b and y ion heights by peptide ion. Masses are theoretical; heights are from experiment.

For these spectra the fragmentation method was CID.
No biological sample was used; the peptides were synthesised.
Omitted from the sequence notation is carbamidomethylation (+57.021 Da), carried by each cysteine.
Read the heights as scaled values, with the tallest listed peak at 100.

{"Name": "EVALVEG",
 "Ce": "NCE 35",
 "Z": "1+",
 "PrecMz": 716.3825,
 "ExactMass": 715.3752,
 "m_z": [229.12, 300.16, 304.15, 413.24, 417.23, 488.27, 512.31, 641.35],
 "h": [3, 7, 3, 40, 5, 8, 100, 81],
 "annotation": ["b2", "b3", "y3", "b4", "y4", "y5", "b5", "b6"]}

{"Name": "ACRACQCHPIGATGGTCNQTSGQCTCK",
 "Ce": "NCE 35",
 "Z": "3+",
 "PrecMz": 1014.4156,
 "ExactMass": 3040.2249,
 "m_z": [307.14, 374.15, 388.18, 408.19, 454.17, 459.21, 522.70, 568.22, 571.23, 619.24, 627.77, 656.28, 691.80, 696.28, 722.78, 742.32, 747.30, 751.30, 753.30, 770.83, 779.81, 799.34, 830.33, 840.33, 849.87, 894.36, 907.33, 929.88, 941.38, 950.90, 999.43, 1044.39, 1050.93, 1067.96, 1069.44, 1101.46, 1141.44, 1144.97, 1183.48, 1212.00, 1237.51, 1254.53, 1311.55, 1317.53, 1327.54, 1343.51, 1368.05, 1382.59, 1405.59, 1444.56, 1448.07, 1483.64, 1485.60, 1501.58, 1540.66, 1558.60, 1659.65, 1730.69, 1787.71, 1997.85],
 "h": [2, 1, 3, 7, 1, 2, 13, 11, 7, 4, 38, 20, 19, 4, 3, 8, 11, 1, 13, 16, 3, 12, 3, 31, 3, 10, 21, 9, 21, 19, 75, 100, 15, 4, 8, 1, 3, 10, 11, 2, 18, 12, 3, 8, 7, 18, 3, 3, 2, 5, 7, 2, 3, 7, 3, 16, 14, 4, 17, 3],
 "annotation": ["y2", "b6++", "b3", "y3", "b7++", "b4", "b8++", "y4", "b9++", "b5", "b10++", "b11++", "b12++", "y5", "y12++", "b13++", "b6", "y13++", "y6", "b14++", "y14++", "b15++", "y15++", "y7", "b16++", "y17++", "b7", "b17++", "y8", "y18++", "y19++", "b8", "b19++", "y20++", "y9", "b20++", "b9", "b21++", "y10", "y22++", "b23++", "b10", "b11", "b24++", "y24++", "y11", "b25++", "b12", "y25++", "y12", "b26++", "b13", "y26++", "y13", "b14", "y14", "y15", "y16", "y17", "y19"]}

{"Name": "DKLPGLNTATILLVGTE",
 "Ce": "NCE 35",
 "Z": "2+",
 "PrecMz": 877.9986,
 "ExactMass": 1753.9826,
 "m_z": [249.11, 306.13, 357.21, 405.20, 454.27, 511.29, 518.28, 562.82, 619.36, 624.37, 631.37, 675.90, 725.44, 738.41, 744.45, 753.95, 804.47, 820.49, 839.46, 845.50, 910.50, 916.53, 1011.55, 1017.58, 1124.63, 1131.63, 1237.72, 1301.73, 1350.80, 1398.78, 1449.87, 1506.89, 1511.87],
 "h": [2, 12, 30, 29, 1, 2, 28, 1, 10, 25, 42, 37, 96, 19, 24, 31, 100, 2, 11, 20, 31, 3, 17, 4, 75, 8, 65, 1, 97, 57, 85, 17, 9],
 "annotation": ["y2", "y3", "b3", "y4", "b4", "b5", "y5", "b11++", "b12++", "b6", "y6", "b13++", "b14++", "b7", "y7", "b15++", "b16++", "y16++", "b8", "y8", "b9", "y9", "b10", "y10", "b11", "y11", "b12", "y13", "b13", "y14", "b14", "b15", "y15"]}

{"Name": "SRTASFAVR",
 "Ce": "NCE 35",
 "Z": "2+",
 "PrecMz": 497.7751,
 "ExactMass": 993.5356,
 "m_z": [175.12, 244.14, 274.19, 325.68, 345.22, 361.19, 416.23, 454.26, 492.29, 503.26, 579.32, 650.36, 721.36, 751.41, 820.43],
 "h": [53, 21, 5, 1, 16, 5, 4, 8, 13, 2, 34, 57, 68, 100, 75],
 "annotation": ["y1", "b2", "y2", "y6++", "y3", "b7++", "b4", "y8++", "y4", "b5", "y5", "y6", "b7", "y7", "b8"]}